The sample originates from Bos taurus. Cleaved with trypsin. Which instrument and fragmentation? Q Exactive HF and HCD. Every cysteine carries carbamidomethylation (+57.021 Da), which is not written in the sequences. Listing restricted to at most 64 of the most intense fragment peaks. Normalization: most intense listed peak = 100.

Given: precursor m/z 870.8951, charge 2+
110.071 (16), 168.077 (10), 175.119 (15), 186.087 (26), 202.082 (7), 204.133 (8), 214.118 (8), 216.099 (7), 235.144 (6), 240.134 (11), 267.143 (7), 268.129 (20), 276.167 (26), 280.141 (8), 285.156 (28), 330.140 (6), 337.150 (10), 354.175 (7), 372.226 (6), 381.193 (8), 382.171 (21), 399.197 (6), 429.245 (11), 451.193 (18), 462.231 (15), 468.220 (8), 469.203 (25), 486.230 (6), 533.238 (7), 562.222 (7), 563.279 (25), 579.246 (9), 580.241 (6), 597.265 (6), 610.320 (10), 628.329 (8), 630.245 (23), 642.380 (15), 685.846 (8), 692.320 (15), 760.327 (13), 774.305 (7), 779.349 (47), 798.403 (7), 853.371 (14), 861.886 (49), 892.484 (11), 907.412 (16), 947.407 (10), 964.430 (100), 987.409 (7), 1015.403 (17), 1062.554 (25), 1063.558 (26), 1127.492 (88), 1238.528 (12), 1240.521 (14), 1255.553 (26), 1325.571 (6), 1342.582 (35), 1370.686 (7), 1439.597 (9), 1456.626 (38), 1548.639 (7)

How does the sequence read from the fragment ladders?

With m/z 870.8951 and charge 2+, the precursor has a neutral mass of 1739.776 Da.

Beginning at water plus a proton (19.018), read the y ions from the C-terminus:
y1 175.119: +156.101 = R
y2 276.167: +101.048 = T
y ion 462.231: +186.064 = possibly W, or A + D, or E + G
y ion 563.279: +101.048 = T
y ion 692.320: +129.041 = E
y ion 779.349: +87.029 = S
y ion 907.412: +128.063 = Q
y ion 964.430: +57.018 = G
y ion 1127.492: +163.062 = Y
y ion 1255.553: +128.061 = Q
y ion 1342.582: +87.029 = S
y ion 1456.626: +114.044 = N
Difference between MH+ and the last y ion: 284.16 = possibly Q + R

b ions read from the N-terminal end; the starting point is a proton (1.007):
b2 186.087: +185.080 = possibly A + N, or G + Q
b3 285.156: +99.069 = V
b4 399.197: +114.041 = N
b5 486.230: +87.033 = S

Combined: <185.080>VNSQYGQSET<186.064>TR. These steps give only the mass of each gap.

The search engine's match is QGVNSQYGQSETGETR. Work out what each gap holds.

185.080 = QG (calculated 185.080)
186.064 = GE (calculated 186.064)
Calculated mass 1739.771 Da; observed 1739.776 Da.

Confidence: very high, 99%
Interpreted peaks: 175.119 is y1 +R, 276.167 is y2 +T, 462.231 is y4 +GE, 563.279 is y5 +T, 692.320 is y6 +E, 779.349 is y7 +S, 907.412 is y8 +Q, 964.430 is y9 +G, 1127.492 is y10 +Y, 1255.553 is y11 +Q, 1342.582 is y12 +S, 1456.626 is y13 +N, 186.087 is b2 +QG, 285.156 is b3 +V, 399.197 is b4 +N, 486.230 is b5 +S, 947.407 is y9-NH3, 1238.528 is y11-NH3, 1325.571 is y12-NH3, 1439.597 is y13-NH3, 168.077 is b2-H2O, 267.143 is b3-H2O, 268.129 is b3-NH3, 382.171 is b4-NH3, 468.220 is b5-H2O, 469.203 is b5-NH3, 597.265 is b6-NH3, 760.327 is b7-NH3, 861.886 is precursor-H2O++, 202.082 is int NS, 214.118 is int VN, 216.099 is int SQ, 330.140 is int NSQ